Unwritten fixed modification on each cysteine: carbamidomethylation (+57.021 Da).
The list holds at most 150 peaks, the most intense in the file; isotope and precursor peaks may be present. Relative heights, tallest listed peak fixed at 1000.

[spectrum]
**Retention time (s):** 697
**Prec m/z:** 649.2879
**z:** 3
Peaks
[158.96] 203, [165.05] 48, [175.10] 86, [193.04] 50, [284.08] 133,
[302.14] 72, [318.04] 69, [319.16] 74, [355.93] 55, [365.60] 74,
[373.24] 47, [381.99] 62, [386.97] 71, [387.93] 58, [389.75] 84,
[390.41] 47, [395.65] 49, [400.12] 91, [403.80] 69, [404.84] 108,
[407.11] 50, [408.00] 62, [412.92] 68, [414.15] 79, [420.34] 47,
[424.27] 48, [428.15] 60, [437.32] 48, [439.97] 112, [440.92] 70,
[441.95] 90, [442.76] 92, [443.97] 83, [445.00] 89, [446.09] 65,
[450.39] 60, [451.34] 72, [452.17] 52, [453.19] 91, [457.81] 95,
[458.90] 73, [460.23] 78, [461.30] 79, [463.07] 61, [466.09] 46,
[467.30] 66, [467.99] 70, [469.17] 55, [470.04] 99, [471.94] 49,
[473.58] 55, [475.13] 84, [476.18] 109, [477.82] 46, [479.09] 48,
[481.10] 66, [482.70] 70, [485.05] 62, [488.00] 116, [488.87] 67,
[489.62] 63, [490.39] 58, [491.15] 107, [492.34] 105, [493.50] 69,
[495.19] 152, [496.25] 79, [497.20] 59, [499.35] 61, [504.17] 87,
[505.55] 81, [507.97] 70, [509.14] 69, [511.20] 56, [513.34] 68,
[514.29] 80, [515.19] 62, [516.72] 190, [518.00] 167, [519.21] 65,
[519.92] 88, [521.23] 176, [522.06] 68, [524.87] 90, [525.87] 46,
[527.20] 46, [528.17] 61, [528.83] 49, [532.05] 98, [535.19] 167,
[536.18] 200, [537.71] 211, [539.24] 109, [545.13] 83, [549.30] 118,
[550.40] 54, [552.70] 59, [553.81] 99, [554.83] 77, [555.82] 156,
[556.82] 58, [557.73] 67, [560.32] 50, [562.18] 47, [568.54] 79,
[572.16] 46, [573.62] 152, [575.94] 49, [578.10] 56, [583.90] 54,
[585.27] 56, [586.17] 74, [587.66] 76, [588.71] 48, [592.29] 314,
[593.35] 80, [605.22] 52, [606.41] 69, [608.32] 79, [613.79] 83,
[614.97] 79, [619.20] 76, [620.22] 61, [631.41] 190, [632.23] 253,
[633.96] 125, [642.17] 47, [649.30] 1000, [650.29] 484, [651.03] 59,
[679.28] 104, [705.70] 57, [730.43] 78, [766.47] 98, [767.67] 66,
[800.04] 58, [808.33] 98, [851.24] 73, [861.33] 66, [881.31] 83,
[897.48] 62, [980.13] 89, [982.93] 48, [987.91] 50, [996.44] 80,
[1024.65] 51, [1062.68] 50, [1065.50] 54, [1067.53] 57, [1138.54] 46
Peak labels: 175.10: y(1), 319.16: y(3), 420.34: y(4), 521.23: y(5), 608.32: y(6), 679.28: y(7), 766.47: y(8), 881.31: y(9), 996.44: y(10), 1067.53: y(11), 1138.54: y(12), 633.96: y(13) 2+, 808.33: b(7), 404.84: b(7) 2+, 476.18: b(9) 2+, 1065.50: b(10), 522.06: y(5) isotope
Candidate sequences: {"YRGDTSQAADDSASTTGSR": "99%"}
PTMs: none
Molecular formula: C75H120N26O35
Monoisotopic mass: 1944.8409 Da
Error: +0.5 ppm
Bonds covered: 12 of 18
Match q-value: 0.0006
Protein match: Zinc finger and BTB domain-containing protein 1 (ZBTB1, Q9Y2K1)
Position in protein: 284-302
Taxon: Homo sapiens
Observed mass: 1944.842 Da
Order not fixed by the main ion series: Y1-S6, G17-S18

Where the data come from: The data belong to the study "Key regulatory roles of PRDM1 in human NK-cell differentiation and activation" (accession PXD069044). The specimen is from Homo sapiens. The sample: material: primary NK cells; treatment: feeder cell co-culture; time: 7 days. Protease for the digest: trypsin. The spectra come from Orbitrap Fusion Lumos, and fragmentation was by HCD. Fragment m/z values are accurate only to about 0.5.